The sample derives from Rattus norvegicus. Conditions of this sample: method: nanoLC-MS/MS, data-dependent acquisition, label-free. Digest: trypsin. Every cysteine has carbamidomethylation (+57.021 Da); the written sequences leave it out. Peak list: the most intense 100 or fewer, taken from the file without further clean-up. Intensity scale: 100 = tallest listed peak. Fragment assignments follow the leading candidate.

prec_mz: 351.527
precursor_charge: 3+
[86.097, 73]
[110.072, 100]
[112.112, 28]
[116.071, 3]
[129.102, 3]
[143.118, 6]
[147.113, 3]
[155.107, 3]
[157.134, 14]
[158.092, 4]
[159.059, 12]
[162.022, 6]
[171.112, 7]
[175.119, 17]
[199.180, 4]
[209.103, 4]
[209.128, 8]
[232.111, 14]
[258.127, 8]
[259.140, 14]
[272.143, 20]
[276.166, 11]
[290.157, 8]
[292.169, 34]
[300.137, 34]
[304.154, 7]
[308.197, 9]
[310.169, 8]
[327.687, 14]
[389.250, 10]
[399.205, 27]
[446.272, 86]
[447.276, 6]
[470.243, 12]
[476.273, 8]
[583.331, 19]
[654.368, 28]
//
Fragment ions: 110.072 = immonium H | 446.272 = y4 | 86.097 = immonium L/I | 300.137 = b2 | 292.169 = y5^2+ | 112.112 = a1 | 654.368 = y6 | 399.205 = b3 | 272.143 = a2 | 583.331 = y5 | 175.119 = y1 | 327.687 = y6^2+ | 259.140 = y2-17 | 470.243 = b4 | 276.166 = y2 | 389.250 = y3 | 171.112 = int. VA | 304.154 = b5^2+ | 447.276 = y4 isotope | 143.118 = int. VA-28 | 209.103 = int. AH | 158.092 = y1-17
Match: [+26.0157]-LCVAHGITR
Assignment confidence: 90%
Not ruled out: none close
Mods: an acetaldehyde adduct on the N-terminus; Bonds covered: 7 of 8; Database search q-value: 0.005